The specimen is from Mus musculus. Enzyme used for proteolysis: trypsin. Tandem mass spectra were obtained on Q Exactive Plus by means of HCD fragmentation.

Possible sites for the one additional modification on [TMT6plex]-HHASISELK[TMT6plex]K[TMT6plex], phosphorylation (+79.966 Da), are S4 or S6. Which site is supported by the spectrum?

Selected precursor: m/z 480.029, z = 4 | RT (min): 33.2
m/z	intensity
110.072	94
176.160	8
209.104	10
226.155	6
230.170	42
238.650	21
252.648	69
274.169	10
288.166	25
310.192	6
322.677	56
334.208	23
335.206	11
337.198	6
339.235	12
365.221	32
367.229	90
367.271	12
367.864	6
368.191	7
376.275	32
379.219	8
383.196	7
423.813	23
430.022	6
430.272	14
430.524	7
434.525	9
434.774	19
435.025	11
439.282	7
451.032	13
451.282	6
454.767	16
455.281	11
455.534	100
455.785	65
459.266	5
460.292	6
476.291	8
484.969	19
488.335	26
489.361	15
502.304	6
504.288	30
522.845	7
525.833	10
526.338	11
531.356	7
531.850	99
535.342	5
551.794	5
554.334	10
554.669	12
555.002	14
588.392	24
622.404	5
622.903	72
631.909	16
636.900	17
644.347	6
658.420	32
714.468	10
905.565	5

It is S4, and not S6, that fits y5++ at 531.850 and y6++ at 588.392. Assigned site S4: [TMT6plex]-HHAS[Phospho]ISELK[TMT6plex]K[TMT6plex].

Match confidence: almost certain
Peaks accounted for: 455.534 = precursor-H3PO4++++ | 531.850 = y5++ | 110.072 = imm. H | 367.229 = b1 | 622.903 = y7-H3PO4++ | 252.648 = b2++ | 455.785 = precursor-H3PO4++++ iso1 | 322.677 = b4-H3PO4++ | 230.170 = tag ion | 376.275 = y1 | 658.420 = y8-H3PO4++ | 504.288 = b2 | 488.335 = y4++ | 288.166 = b3++ | 588.392 = y6++ | 423.813 = y3++ | 339.235 = a1 | 367.271 = y2++ | 209.104 = HA internal | 379.219 = b5-H3PO4++ | 476.291 = a2 | 522.845 = y5-H2O++ | 644.347 = b4-H3PO4